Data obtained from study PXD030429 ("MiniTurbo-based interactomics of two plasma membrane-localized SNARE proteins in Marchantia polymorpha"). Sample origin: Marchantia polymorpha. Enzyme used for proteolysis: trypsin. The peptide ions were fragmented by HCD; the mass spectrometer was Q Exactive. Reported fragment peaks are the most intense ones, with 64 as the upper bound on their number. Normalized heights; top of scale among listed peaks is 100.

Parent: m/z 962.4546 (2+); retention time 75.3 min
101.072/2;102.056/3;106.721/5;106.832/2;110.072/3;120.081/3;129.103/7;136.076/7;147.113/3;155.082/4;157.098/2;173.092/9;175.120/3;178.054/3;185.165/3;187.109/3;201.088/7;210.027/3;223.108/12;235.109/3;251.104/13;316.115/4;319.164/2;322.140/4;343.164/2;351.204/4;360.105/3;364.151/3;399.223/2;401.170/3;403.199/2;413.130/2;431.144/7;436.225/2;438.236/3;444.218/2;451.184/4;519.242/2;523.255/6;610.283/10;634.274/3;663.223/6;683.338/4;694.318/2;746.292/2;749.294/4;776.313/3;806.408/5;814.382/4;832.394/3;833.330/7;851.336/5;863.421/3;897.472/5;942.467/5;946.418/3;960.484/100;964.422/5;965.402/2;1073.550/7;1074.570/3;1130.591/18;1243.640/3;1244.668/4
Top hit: SYAEDDLGLPGPVSSSAMK - almost certain, 99%
Formula: C82H130N20O31S | Mass error: +0.8 ppm | Bond coverage: 12 of 18 | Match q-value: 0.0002 | Residues whose order the peaks leave open: S1-Y2, D5-L7, P12-V13, S16-M18
Peaks accounted for:
101.072/2 "?";102.056/3 "imm E";106.721/5 "?";106.832/2 "?";110.072/3 "?";120.081/3 "?";129.103/7 "y(1)-H2O";136.076/7 "imm Y";147.113/3 "y(1)";155.082/4 "internal-PG";157.098/2 "?";173.092/9 "internal-AE-CO";175.120/3 "?";178.054/3 "?";185.165/3 "?";187.109/3 "internal-VS";201.088/7 "internal-AE";210.027/3 "?";223.108/12 "a(2)";235.109/3 "internal-YA";251.104/13 "b(2)";316.115/4 "internal-AED";319.164/2 "?";322.140/4 "b(3)";343.164/2 "?";351.204/4 "internal-PGPV";360.105/3 "internal-EDD";364.151/3 "internal-YAE";399.223/2 "internal-DLGL";401.170/3 "internal-DDLG";403.199/2 "?";413.130/2 "?";431.144/7 "internal-AEDD";436.225/2 "y(4)";438.236/3 "internal-PGPVS";444.218/2 "?";451.184/4 "b(4)";519.242/2 "?";523.255/6 "y(5)";610.283/10 "y(6)";634.274/3 "?";663.223/6 "b(6)-H2O";683.338/4 "?";694.318/2 "?";746.292/2 "?";749.294/4 "?";776.313/3 "b(7)-H2O";806.408/5 "y(8)";814.382/4 "?";832.394/3 "?";833.330/7 "b(8)-H2O";851.336/5 "b(8)";863.421/3 "y(9)";897.472/5 "?";942.467/5 "y(10)-H2O";946.418/3 "b(9)-H2O";960.484/100 "y(10)";964.422/5 "b(9)";965.402/2 "?";1073.550/7 "?";1074.570/3 "?";1130.591/18 "y(12)";1243.640/3 "?";1244.668/4 "?"